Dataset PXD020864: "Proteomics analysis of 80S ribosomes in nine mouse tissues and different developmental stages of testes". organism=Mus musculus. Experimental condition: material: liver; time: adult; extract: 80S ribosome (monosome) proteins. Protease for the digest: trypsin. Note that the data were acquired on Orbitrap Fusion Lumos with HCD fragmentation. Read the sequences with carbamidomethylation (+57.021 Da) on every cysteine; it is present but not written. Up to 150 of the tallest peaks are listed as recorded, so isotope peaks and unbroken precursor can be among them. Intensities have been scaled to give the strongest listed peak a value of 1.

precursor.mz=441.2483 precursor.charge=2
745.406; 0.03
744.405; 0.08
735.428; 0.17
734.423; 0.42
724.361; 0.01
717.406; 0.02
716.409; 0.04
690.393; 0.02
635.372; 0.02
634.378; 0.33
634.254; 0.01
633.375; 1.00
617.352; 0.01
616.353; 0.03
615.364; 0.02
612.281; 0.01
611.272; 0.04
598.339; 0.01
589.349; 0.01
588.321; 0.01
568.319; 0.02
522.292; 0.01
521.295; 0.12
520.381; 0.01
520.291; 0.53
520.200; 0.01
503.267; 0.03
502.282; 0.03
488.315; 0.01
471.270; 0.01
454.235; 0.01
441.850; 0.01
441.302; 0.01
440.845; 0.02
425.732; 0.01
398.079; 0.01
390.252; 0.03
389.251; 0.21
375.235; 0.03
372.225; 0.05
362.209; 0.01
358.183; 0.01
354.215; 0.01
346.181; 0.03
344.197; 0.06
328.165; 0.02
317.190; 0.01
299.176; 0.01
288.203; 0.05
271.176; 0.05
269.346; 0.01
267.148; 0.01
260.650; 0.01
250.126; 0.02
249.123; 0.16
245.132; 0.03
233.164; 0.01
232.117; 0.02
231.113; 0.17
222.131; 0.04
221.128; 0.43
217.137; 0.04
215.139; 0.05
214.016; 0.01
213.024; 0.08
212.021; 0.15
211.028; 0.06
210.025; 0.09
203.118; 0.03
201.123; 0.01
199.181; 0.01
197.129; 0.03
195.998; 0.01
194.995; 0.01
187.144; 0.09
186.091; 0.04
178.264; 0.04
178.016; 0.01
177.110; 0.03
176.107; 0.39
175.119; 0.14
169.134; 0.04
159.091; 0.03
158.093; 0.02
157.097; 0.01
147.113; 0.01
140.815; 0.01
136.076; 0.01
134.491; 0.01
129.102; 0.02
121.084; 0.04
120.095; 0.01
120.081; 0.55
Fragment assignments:
175.119,y1
288.203,y2
389.251,y3
520.291,y4
260.650,y4^2+
633.375,y5
317.190,y5^2+
734.423,y6
249.123,b2
362.209,b3
158.093,y1-17
271.176,y2-17
372.225,y3-17
502.282,y4-18
503.267,y4-17
615.364,y5-18
616.353,y5-17
716.409,y6-18
231.113,b2-18
344.197,b3-18
221.128,a2
187.144,TL-28 internal
197.129,TL-18 internal
215.139,TL internal
217.137,LM-28 internal
245.132,LM internal
346.181,TLM internal
120.081,immonium F
121.084,immonium F M+1
222.131,a2 M+1
232.117,b2-18 M+1
250.126,b2 M+1
390.252,y3 M+1
521.295,y4 M+1
617.352,y5-17 M+1
634.378,y5 M+1
717.406,y6-18 M+1
735.428,y6 M+1
Sequence: FTLMTLR
Estimated confidence: near certain, 99%
Formula: C40H68N10O10S
Monoisotopic mass: 880.4841 Da
Matched intensity: 76%
Bonds covered: 6 of 6
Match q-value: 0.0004
Measured neutral mass: 880.482 Da